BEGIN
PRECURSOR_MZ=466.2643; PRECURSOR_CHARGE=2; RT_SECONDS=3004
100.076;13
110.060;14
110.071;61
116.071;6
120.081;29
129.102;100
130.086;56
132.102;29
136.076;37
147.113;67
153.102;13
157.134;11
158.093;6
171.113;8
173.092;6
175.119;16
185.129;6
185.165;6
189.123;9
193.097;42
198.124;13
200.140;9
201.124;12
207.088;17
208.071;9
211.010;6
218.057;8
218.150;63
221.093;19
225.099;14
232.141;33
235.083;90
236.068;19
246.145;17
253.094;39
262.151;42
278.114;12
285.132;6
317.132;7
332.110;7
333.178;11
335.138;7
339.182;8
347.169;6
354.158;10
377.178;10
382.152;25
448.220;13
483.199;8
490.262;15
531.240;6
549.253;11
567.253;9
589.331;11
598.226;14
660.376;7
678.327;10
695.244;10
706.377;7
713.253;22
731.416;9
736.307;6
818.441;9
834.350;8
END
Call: LGTAVLDSR
Estimated confidence: fairly high, 90%
Other contenders: none
Theoretical neutral mass: 930.5134 Da; Intensity explained: 11%; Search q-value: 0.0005; From protein: Perilipin (692833, Q2F665); Residues: 120-128; Taxon: Bombyx mori
Fragment annotation: 175.119 -> y1, 262.151 -> y2, 377.178 -> y3, 490.262 -> y4, 589.331 -> y5, 818.441 -> y8, 171.113 -> b2, 158.093 -> y1-NH3, 153.102 -> b2-H2O

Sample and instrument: The sample is from Bombyx mori. Recorded for this sample: material: whole animal; time: egg, freshly laid (white); stage: egg. Digestion protease: trypsin. Mass spectrometer Orbitrap Exploris 480, fragmentation HCD.